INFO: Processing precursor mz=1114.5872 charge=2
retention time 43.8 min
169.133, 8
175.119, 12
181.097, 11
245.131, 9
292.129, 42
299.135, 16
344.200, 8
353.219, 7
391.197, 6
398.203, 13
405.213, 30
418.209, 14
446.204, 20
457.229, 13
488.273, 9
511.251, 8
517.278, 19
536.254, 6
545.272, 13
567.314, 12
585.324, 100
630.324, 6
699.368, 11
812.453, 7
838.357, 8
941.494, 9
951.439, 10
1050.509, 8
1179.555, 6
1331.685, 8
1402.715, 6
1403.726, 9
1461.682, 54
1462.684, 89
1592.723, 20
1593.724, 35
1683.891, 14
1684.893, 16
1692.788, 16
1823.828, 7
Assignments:
- 585.324: y5
- 446.204: int. PSNF
- 517.278: a5
- 299.135: int. PSN
- 1684.893: y15 isotope
- 1683.891: y15
- 398.203: b4
- 545.272: b5
- 567.314: y5-H2O
- 699.368: y6
- 488.273: y4
- 941.494: y8
- 1403.726: y12 isotope
- 1331.685: y11
- 169.133: a2
- 353.219: int. PALA
- 812.453: y7
- 630.324: int. PALAYN
- 391.197: int. YNI
- 1402.715: y12
First choice: VPSNFPALAYNIELNPPTE(me)K - uncertain, 40%
Observed mass: 2227.160 Da

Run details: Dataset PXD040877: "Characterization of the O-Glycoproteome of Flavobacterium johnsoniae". In terms of species, the sample is from Flavobacterium johnsoniae UW101. Conditions of this sample: strain: UW101; extract: SDS-PAGE gel bands, trypsin digest. Digestion protease: trypsin. The measurements were made on Orbitrap Fusion Lumos.